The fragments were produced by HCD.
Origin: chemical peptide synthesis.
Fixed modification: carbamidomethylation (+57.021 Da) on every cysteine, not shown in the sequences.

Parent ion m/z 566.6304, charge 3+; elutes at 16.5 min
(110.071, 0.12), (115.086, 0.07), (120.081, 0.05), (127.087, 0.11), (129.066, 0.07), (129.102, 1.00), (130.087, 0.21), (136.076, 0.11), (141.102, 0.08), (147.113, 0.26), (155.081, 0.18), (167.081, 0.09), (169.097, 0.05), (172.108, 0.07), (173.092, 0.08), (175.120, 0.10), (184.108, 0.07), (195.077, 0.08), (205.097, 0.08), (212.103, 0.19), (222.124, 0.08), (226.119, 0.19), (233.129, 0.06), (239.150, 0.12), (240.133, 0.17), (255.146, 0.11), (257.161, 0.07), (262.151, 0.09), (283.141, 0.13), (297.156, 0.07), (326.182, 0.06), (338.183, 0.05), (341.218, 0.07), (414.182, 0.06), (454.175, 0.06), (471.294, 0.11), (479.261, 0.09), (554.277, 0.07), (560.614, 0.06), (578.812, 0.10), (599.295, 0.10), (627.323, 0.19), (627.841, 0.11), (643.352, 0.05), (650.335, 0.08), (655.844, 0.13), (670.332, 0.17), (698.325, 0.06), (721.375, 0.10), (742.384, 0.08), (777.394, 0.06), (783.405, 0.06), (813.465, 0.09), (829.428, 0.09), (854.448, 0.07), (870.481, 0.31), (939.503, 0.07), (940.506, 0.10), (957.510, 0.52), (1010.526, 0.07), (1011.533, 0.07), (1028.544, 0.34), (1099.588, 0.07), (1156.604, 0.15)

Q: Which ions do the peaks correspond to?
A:
ion	m/z
y1 +K	147.113
y4 +PNL	471.294
y7 +GER	813.465
y8 +G	870.481
y9 +S	957.510
y9^2+	479.261
y10 +A	1028.544
y11 +A	1099.588
y12 +G	1156.604
y12^2+	578.812
y13^2+ +P	627.323
y14^2+ +G	655.844
y15^2+ +M	721.375
b2 +KQ	257.161
b6	599.295
b7 +A	670.332
y1-18	129.102
y1-17	130.087
y9-18	939.503
y10-18	1010.526
y10-17	1011.533
b2-18	239.150
b2-17	240.133
b2-18^2+	120.081
int(GP-28)	127.087
int(GA)	129.066
int(GP)	155.081
int(PN-28)	184.108
int(PN)	212.103
int(PGA)	226.119
int(GPGA)	283.141
int(PGAA)	297.156
int(QMGP)	414.182

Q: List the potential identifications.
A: KQMGPGAASGGERPNLK
ID confidence: 0.99

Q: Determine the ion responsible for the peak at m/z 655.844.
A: The ion y14^2+ accounts for m/z 655.844: the last 14 residues (GPGAASGGERPNLK), charge 2+.

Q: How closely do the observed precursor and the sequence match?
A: By calculation the m/z is 566.6299, which means an error of +0.9 ppm.

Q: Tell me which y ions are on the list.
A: y1, y4, y7, y8, y9, y10, y11, y12, y13, y14 and y15.